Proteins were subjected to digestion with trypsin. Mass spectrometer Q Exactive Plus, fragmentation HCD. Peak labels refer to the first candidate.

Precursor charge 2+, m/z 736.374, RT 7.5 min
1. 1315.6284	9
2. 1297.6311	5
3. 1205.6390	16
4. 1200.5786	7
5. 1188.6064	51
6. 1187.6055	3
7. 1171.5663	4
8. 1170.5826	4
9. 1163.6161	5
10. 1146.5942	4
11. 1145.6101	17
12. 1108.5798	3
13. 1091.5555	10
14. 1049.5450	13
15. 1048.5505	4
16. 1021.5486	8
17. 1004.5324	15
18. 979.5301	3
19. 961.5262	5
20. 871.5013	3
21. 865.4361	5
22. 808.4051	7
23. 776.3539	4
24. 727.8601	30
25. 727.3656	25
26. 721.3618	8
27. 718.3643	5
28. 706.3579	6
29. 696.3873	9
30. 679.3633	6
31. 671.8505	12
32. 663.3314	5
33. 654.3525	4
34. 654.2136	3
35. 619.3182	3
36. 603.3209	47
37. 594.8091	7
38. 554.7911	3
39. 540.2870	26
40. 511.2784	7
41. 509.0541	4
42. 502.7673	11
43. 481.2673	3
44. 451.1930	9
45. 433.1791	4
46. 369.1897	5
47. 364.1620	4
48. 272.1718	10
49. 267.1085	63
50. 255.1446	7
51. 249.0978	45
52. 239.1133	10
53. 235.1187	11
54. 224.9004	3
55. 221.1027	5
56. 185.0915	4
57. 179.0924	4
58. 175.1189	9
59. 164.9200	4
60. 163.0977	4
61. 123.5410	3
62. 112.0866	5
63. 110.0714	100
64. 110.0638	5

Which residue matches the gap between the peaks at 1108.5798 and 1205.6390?
Observed difference: 97.0592. Matching residue: proline (P). Residue mass: 97.0528.

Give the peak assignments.
175.1189 -> y1 +R, 272.1718 -> y2 +P, 540.2870 -> y5 +PGN, 696.3873 -> y6 +R, 1021.5486 -> y9 +PVE, 511.2784 -> y9^2+, 1108.5798 -> y10 +S, 554.7911 -> y10^2+, 1205.6390 -> y11 +P, 603.3209 -> y11^2+, 671.8505 -> y12^2+ +H, 267.1085 -> b2 +(ac)-SH, 364.1620 -> b3 +P, 451.1930 -> b4 +S, 776.3539 -> b7 +PVE, 1200.5786 -> b11, 1297.6311 -> b12 +P, 255.1446 -> y2-17, 369.1897 -> y3-17, 679.3633 -> y6-17, 808.4051 -> y7-17, 1004.5324 -> y9-17, 502.7673 -> y9-17^2+, 1091.5555 -> y10-17, 1188.6064 -> y11-17, 594.8091 -> y11-17^2+, 663.3314 -> y12-17^2+, 249.0978 -> b2-18, 433.1791 -> b4-18, 239.1133 -> a2, 727.3656 -> precursor-18^2+, 727.8601 -> precursor-17^2+, 185.0915 -> internal PS, 235.1187 -> internal HP, 110.0714 -> Imm-H, 112.0866 -> Imm-R-17

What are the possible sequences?
(ac)-SHPSPVERPGNPR (firm, 99%)